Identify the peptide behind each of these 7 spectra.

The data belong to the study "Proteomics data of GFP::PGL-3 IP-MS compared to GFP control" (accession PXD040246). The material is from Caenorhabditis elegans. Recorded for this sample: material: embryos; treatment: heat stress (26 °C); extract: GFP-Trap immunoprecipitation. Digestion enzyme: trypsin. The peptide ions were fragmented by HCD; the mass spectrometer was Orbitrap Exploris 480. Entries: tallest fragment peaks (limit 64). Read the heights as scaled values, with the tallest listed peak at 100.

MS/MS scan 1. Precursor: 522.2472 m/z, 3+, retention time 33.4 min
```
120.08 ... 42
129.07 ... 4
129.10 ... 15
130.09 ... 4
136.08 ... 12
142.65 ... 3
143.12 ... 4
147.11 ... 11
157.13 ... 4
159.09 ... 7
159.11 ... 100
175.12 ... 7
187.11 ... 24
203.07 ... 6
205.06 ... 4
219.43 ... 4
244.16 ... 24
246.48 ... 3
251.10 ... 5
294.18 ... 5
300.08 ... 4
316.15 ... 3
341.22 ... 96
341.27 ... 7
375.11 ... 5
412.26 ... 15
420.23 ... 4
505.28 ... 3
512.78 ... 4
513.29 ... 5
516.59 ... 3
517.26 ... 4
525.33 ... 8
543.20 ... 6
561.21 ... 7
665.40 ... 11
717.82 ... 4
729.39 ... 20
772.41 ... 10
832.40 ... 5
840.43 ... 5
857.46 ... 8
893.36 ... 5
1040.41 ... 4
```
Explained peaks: y1 +K (147.11), y2 +P (244.16), y3 +P (341.22), y4 +A (412.26), y5 +L (525.33), y7 +GM(ox) (729.39), y8 +Q (857.46), b2 +SV (187.11), b6 (561.21), b9 +FQG (893.36), b10 +M(ox) (1040.41), y1-H2O (129.10), y1-NH3 (130.09), y7-CH4SO (665.40), y8-NH3 (840.43), b6-H2O (543.20), a2 (159.11), int(DS) (203.07), int(GM(ox)) (205.06), int(DSDG) (375.11), F immonium (120.08)
Candidate peptides: {"SVDSDGFQGM(ox)LAPPK": 0.99}
Error: -2.6 ppm; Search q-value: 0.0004; Protein's organism: Caenorhabditis elegans; Order not shown by the fragments: S1-V2, D3-G6

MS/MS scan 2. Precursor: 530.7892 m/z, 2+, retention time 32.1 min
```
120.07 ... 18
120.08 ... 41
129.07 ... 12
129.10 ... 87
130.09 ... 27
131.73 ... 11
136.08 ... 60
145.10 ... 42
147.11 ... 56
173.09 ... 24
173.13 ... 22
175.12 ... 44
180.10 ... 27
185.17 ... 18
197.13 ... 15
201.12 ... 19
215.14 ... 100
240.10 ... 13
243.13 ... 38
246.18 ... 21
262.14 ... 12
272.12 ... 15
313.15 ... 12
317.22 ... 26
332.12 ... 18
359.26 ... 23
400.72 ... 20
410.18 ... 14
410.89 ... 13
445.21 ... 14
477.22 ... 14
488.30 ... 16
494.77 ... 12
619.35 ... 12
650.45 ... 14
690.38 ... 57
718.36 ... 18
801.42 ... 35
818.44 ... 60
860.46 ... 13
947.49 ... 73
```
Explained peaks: y1 +K (147.11), y2 +V (246.18), y3 +L (359.26), y4 +E (488.30), y5 +M (619.35), y6 +A (690.38), y7 +Q (818.44), y8 +E (947.49), b2 +IE (243.13), y1-H2O (129.10), y1-NH3 (130.09), y7-NH3 (801.42), y7-H2O²⁺ (400.72), a2 (215.14), int(AMEL) (445.21)
Candidate peptides: {"IEQAMELVK": 0.99}
Error: +0.4 ppm; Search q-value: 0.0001; Protein's organism: Caenorhabditis elegans; Order not shown by the fragments: none

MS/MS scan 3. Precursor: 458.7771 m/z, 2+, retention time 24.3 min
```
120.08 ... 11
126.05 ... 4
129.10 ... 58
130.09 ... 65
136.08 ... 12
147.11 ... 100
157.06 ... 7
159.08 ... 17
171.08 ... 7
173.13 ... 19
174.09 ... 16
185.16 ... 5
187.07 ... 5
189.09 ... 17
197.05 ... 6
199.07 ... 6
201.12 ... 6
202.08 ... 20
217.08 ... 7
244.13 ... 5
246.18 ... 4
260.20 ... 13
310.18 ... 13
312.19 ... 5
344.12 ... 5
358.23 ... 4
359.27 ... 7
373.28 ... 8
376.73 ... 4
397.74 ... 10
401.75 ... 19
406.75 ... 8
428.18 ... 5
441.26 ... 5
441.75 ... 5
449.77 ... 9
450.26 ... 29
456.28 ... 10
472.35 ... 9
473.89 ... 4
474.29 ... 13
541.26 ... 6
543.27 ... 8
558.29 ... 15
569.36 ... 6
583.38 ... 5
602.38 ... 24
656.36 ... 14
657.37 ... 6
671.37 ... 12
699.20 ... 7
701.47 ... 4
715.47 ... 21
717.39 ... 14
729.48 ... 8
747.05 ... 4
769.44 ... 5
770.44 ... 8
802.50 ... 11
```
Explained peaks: y1 +K (147.11), y2 +V (246.18), y3 +L (359.27), y4 +D (474.29), y5 +K (602.38), y6 +L (715.47), y7 +S (802.50), y7²⁺ (401.75), b2 +NS (202.08), b5 +LKD (558.29), b6 +L (671.37), b7 +V (770.44), y1-H2O (129.10), y1-NH3 (130.09), y4-H2O (456.28), b5-NH3 (541.26), a2 (174.09), precursor-H2O²⁺ (449.77), precursor-NH3²⁺ (450.26), int(SL-CO) (173.13), int(SL) (201.12), int(KD) (244.13)
Candidate peptides: {"NSLKDLVK": 0.99}
Error: +0.8 ppm; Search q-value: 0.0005; Protein's organism: Caenorhabditis elegans; Order not shown by the fragments: none

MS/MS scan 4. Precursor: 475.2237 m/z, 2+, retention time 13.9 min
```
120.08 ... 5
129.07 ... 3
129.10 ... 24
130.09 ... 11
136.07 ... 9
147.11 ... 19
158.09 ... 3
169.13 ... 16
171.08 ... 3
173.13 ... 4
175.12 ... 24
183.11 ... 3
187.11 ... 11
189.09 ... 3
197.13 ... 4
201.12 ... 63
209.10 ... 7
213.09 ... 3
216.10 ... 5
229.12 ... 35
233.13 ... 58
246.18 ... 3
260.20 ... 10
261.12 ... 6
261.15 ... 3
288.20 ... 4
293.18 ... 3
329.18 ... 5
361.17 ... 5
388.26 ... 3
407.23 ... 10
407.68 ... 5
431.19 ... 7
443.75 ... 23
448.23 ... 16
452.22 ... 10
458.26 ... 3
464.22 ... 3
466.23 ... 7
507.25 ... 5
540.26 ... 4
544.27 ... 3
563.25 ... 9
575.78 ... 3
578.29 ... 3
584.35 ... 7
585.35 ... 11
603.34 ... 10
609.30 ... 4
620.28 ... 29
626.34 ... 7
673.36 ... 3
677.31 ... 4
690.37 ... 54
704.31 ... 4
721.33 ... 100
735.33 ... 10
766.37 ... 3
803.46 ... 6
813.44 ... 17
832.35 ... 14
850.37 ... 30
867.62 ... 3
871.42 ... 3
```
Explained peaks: y1 +R (175.12), y2 +L (288.20), y3 +C(cam) (448.23), y4 +D (563.25), y5 +G (620.28), y6 +T (721.33), y6²⁺ (361.17), y7 +E (850.37), b2 +VE (229.12), y1-NH3 (158.09), y7-H2O (832.35), a2 (201.12)
Candidate peptides: {"VETGDC(cam)LR": 0.99}
Error: -0.7 ppm; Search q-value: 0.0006; Protein's organism: Caenorhabditis elegans; Order not shown by the fragments: none

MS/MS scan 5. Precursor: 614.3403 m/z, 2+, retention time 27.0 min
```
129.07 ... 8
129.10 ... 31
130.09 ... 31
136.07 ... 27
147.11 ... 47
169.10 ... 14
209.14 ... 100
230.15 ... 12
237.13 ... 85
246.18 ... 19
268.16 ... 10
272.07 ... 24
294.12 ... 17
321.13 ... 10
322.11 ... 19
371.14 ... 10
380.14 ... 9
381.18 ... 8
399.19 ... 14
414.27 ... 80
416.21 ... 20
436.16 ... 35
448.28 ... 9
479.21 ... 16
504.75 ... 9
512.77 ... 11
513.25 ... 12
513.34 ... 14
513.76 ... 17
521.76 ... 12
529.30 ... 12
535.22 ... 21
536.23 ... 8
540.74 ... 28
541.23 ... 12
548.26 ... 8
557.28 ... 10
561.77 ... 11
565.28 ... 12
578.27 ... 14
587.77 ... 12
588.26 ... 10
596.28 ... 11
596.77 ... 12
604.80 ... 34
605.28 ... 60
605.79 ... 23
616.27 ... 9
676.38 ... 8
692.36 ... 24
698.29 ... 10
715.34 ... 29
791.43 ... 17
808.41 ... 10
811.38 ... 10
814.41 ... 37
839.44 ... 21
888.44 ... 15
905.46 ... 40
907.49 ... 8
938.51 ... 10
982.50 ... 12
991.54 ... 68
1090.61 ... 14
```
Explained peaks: y1 +K (147.11), y2 +V (246.18), y4 +PA (414.27), y5 +V (513.34), y9 (991.54), y10 +V (1090.61), b2 +HV (237.13), b5 +SEY (616.27), b6 +V (715.34), b7 +V (814.41), y1-H2O (129.10), y1-NH3 (130.09), a2 (209.14), int(PA) (169.10), int(VPA) (268.16), int(SEY) (380.14), int(VSEY) (479.21), Y immonium (136.07)
Candidate peptides: {"HVSEYVVPAVK": 0.99}
Error: +0.1 ppm; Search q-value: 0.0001; Protein's organism: Caenorhabditis elegans; Order not shown by the fragments: S3-Y5, P8-A9

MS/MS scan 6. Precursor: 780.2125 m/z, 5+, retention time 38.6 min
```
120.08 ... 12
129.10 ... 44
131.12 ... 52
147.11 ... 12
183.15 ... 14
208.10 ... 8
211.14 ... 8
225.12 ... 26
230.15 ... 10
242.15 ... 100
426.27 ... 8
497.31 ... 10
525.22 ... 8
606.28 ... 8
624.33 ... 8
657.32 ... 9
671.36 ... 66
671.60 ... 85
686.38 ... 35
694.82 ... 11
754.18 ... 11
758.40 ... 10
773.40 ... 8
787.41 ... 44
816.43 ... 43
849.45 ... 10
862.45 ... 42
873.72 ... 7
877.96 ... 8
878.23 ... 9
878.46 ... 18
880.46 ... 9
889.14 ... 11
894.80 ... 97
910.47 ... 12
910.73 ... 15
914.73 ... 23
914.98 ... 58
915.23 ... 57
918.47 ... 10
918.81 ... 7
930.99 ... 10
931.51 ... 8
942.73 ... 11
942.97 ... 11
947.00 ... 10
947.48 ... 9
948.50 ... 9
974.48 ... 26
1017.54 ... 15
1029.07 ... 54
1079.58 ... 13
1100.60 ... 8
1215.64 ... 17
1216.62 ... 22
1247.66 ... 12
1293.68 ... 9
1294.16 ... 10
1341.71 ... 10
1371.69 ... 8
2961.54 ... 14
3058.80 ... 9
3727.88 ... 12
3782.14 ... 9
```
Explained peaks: y1 +K (147.11), y7 (787.41), y10 +GQK (1100.60), y11 +F (1247.66), y11²⁺ (624.33), y15²⁺ (816.43), y17²⁺ +TK (930.99), y19²⁺ +PV (1029.07), y19³⁺ (686.38), y20²⁺ +T (1079.58), y24³⁺ (862.45), y25²⁺ +P (1341.71), y25³⁺ (894.80), y26³⁺ +A (918.47), y27³⁺ +S (947.48), y29³⁺ +PI (1017.54), b2 +LQ (242.15), b11 (1215.64), y1-H2O (129.10), b2-NH3 (225.12), b23-H2O²⁺ (1216.62), int(PI-CO) (183.15), int(PI) (211.14), int(TK) (230.15), int(KPIS) (426.27), int(PPSDQ) (525.22), F immonium (120.08)
Candidate peptides: {"LQFDSQKPISAPPSDQTPVTKPSTVFGQKPEAETLK": 0.90}
Error: +1.4 ppm; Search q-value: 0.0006; Protein's organism: Caenorhabditis elegans; Order not shown by the fragments: L1-Q2, F3-K7, P8-I9, P13-Q16, P18-V19, T20-K21, P22-V25, G27-K29, P30-L35

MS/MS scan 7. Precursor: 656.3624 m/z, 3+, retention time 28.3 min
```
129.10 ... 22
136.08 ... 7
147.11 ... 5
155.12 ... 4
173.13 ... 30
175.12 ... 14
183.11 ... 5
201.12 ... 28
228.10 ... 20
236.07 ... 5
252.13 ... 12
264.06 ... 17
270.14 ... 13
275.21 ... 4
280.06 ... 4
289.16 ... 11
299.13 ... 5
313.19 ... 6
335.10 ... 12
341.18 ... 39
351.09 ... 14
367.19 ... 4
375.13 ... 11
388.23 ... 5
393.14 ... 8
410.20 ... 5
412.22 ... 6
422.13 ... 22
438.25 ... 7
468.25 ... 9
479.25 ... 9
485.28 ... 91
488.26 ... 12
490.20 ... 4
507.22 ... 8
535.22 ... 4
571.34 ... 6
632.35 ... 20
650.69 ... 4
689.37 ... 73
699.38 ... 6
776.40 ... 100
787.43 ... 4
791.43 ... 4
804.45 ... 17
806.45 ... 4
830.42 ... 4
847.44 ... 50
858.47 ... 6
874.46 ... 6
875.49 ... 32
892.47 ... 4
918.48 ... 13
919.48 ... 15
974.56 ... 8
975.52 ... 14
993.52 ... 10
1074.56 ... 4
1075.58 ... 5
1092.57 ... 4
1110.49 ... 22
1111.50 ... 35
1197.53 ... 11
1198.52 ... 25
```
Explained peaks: y1 +K (147.11), y2 +K (275.21), y7 (804.45), y8 +A (875.49), y8²⁺ (438.25), y9 +V (974.56), b5 (571.34), b7 +YG (791.43), b8 +T (892.47), b9 +T (993.52), y1-H2O (129.10), y7-NH3 (787.43), y8-NH3 (858.47), b8-H2O (874.46), b9-H2O (975.52), b9-H2O²⁺ (488.26), precursor-NH3³⁺ (650.69), Y immonium (136.08)
Candidate peptides: {"KLDTIYGTTVANSSQLKK": 0.90}
Error: -4.1 ppm; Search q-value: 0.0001; Protein's organism: Caenorhabditis elegans; Order not shown by the fragments: K1-I5, Y6-G7, N12-L16